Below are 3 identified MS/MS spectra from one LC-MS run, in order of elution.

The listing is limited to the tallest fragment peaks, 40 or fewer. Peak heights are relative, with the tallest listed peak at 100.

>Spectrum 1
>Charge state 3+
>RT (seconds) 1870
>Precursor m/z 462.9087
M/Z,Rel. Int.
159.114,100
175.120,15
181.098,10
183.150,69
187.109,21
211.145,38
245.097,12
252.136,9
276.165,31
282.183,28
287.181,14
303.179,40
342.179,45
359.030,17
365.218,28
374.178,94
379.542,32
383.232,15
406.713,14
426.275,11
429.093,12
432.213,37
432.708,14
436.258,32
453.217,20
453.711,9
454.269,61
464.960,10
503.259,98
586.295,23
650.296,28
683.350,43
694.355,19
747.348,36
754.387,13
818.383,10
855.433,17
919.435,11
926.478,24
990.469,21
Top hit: SVPLATAPM[+15.9949]AEQR
Estimated confidence: confident, 99%
Runners-up: -
Protein: Coatomer subunit gamma-1 (COPG1, Q9Y678)
Labelled peaks: {"y1 +R": 175.120, "y2 +Q": 303.179, "y4 +AE": 503.259, "y4^2+": 252.136, "y5 +M[+15.9949]": 650.296, "y6 +P": 747.348, "y6^2+": 374.178, "y7 +A": 818.383, "y8 +T": 919.435, "y9 +A": 990.469, "b2 +SV": 187.109, "y5-CH4SO": 586.295, "y6-CH4SO": 683.350, "y6-CH4SO^2+": 342.179, "y7-CH4SO": 754.387, "y8-CH4SO": 855.433, "y9-CH4SO": 926.478, "a2": 159.114, "internal PL-CO": 183.150, "internal PL": 211.145, "internal PM[+15.9949]": 245.097, "internal PLA": 282.183, "internal PLAT": 383.232, "internal PLATA": 454.269}

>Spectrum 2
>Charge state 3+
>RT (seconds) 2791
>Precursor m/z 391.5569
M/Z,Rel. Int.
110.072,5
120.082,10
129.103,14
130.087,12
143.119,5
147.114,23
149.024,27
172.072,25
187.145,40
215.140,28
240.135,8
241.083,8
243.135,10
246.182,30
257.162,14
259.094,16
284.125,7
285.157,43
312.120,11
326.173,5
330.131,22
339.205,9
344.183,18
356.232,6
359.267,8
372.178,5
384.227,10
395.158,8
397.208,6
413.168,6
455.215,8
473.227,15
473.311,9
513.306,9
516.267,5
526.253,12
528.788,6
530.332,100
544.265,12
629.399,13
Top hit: TLEEAVGNIVK
Estimated confidence: confident, 99%
Runners-up: -
Protein: Coatomer subunit gamma-1 (COPG1, Q9Y678)
Labelled peaks: {"y1 +K": 147.114, "y2 +V": 246.182, "y3 +I": 359.267, "y4 +N": 473.311, "y5 +G": 530.332, "y6 +V": 629.399, "b2 +TL": 215.140, "b3 +E": 344.183, "b4 +E": 473.227, "b5 +A": 544.265, "y1-H2O": 129.103, "y1-NH3": 130.087, "y5-NH3": 513.306, "b3-H2O": 326.173, "b4-H2O": 455.215, "b5-H2O": 526.253, "a2": 187.145, "a5": 516.267, "internal GN": 172.072, "internal EE-H2O": 241.083, "internal LE": 243.135, "internal EE": 259.094, "internal GNI": 285.157, "internal EEA-H2O": 312.120, "internal EEA": 330.131, "internal LEE": 372.178, "internal VGNI": 384.227}

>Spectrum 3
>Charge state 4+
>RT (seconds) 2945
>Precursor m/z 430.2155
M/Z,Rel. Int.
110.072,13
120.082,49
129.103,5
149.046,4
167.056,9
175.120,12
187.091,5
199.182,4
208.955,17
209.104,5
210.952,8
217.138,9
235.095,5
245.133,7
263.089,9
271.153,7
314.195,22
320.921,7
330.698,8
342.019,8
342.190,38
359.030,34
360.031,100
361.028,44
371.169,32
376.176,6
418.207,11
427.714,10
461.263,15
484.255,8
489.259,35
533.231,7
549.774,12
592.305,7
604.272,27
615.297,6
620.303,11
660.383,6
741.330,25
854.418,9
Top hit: RNAFMMLIHADQDR
Estimated confidence: confident, 99%
Runners-up: -
Protein: Coatomer subunit beta (COPB1, P53618)
Labelled peaks: {"y1 +R": 175.120, "y3 +QD": 418.207, "y4 +D": 533.231, "y5 +A": 604.272, "y6 +H": 741.330, "y6^2+": 371.169, "y7 +I": 854.418, "y7^2+": 427.714, "y8^2+ +L": 484.255, "y9^2+ +M": 549.774, "y10^2+ +M": 615.297, "b2 +RN": 271.153, "b3 +A": 342.190, "b4 +F": 489.259, "b4^2+": 245.133, "b5 +M": 620.303, "b6^2+ +M": 376.176, "a3": 314.195, "a4": 461.263, "a5": 592.305, "internal HA": 209.104, "internal MM-CO": 235.095, "internal MM": 263.089, "immonium H": 110.072, "immonium F": 120.082}

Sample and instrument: The sample was obtained from Homo sapiens. The sample was digested using trypsin. Note that fragmentation was by HCD.